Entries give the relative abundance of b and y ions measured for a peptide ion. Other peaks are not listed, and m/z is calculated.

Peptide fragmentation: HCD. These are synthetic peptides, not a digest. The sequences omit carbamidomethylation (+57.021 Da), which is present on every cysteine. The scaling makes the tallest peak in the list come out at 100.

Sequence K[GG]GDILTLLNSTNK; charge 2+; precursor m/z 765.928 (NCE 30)
1384.743/1 b12
1288.711/26 y12
1270.700/4 b11
1231.689/29 y11
1169.652/3 b10
1116.662/27 y10
1082.620/5 b9
1003.578/89 y9
968.578/16 b8
890.494/100 y8
855.493/24 b7
789.446/39 y7
742.409/19 b6
676.362/49 y6
641.362/45 b5
585.330/2 b10²⁺
563.278/48 y5
528.278/50 b4
449.235/26 y4
415.194/38 b3
362.203/13 y3
300.167/17 b2
261.156/19 y2
147.113/9 y1

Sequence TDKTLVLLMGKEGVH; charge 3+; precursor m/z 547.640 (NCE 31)
1082.603/3 y10
1015.586/2 b9
983.534/7 y9
884.545/15 b8
870.450/24 y8
771.461/44 b7
770.432/2 y14²⁺
757.366/59 y7
712.918/17 y13²⁺
658.377/34 b6
648.871/22 y12²⁺
626.326/65 y6
569.304/9 y5
559.309/11 b5
541.805/9 y10²⁺
492.271/10 y9²⁺
446.225/7 b4
442.776/4 b8²⁺
441.209/13 y4
435.729/18 y8²⁺
386.234/6 b7²⁺
379.187/23 y7²⁺
345.177/5 b3
329.692/2 b6²⁺
313.666/11 y6²⁺
312.167/7 y3
285.156/2 y5²⁺
255.145/2 y2
217.082/12 b2
156.077/100 y1

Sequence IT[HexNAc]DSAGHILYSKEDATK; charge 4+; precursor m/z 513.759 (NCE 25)
1167.626/2 y10
1054.542/4 y9
941.457/4 y8
817.905/100 y15²⁺
809.902/3 b13²⁺
778.394/4 y7
760.391/19 y14²⁺
716.875/7 y13²⁺
681.357/12 y12²⁺
652.846/2 y11²⁺
584.316/2 y10²⁺
563.267/2 y5
545.606/7 y15³⁺
527.774/1 y9²⁺
507.263/1 y14³⁺
471.232/2 y8²⁺
319.198/3 y3
147.113/1 y1

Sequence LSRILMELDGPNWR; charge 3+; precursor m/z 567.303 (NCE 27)
1128.608/5 b10
1071.587/14 b9
986.469/9 y8
956.560/12 b8
857.426/20 y7
843.476/100 b7
793.909/5 y13²⁺
744.342/99 y6
714.433/33 b6
629.315/81 y5
583.393/36 b5
572.294/40 y4
564.808/2 b10²⁺
536.297/8 b9²⁺
478.784/6 b8²⁺
475.241/9 y3
470.309/8 b4
429.217/6 y7²⁺
422.241/21 b7²⁺
372.675/7 y6²⁺
361.198/7 y2
357.720/4 b6²⁺
357.224/5 b3
315.161/17 y5²⁺
292.200/3 b5²⁺
286.651/22 y4²⁺
201.123/4 b2
175.119/5 y1

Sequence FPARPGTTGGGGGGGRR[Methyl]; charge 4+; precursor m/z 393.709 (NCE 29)
550.781/15 y13²⁺
502.255/2 y12²⁺
475.587/100 y16³⁺
473.744/1 y11²⁺
443.233/44 b9²⁺
423.220/5 y10²⁺
419.557/4 y14³⁺
372.697/19 y9²⁺
367.523/2 y13³⁺
344.186/6 y8²⁺
315.675/3 y7²⁺
287.164/1 y6²⁺
189.135/3 y1